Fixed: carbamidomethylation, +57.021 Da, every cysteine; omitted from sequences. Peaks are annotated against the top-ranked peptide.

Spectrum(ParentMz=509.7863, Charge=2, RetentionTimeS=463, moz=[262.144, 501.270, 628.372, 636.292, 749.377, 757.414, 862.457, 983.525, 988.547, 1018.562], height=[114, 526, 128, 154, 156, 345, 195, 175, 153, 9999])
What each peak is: 636.29 = y6, 749.38 = y7, 862.46 = y8, 628.37 = b6, 757.41 = b7, 501.27 = parent-17(2+), 1018.56 = parent
Putative peptide: RLLSGTESR
Match probability: 0.90
Mods: none; Calculated monoisotopic mass: 1017.5567 Da; Error: +1.3 ppm; Cleavages seen: 5 of 8; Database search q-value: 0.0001; From protein: Vitamin B12-dependent ribonucleotide reductase (Amuc_1970, B2UNR7); Position in protein: 795-803; Organism: Akkermansia muciniphila; Order not shown by the fragments: S4-T6, S8-R9

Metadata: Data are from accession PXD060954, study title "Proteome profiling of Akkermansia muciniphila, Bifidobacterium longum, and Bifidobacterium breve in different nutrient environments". The sample was taken from Akkermansia muciniphila ATCC BAA-835. The digest was prepared with trypsin. Spectra from timsTOF Pro.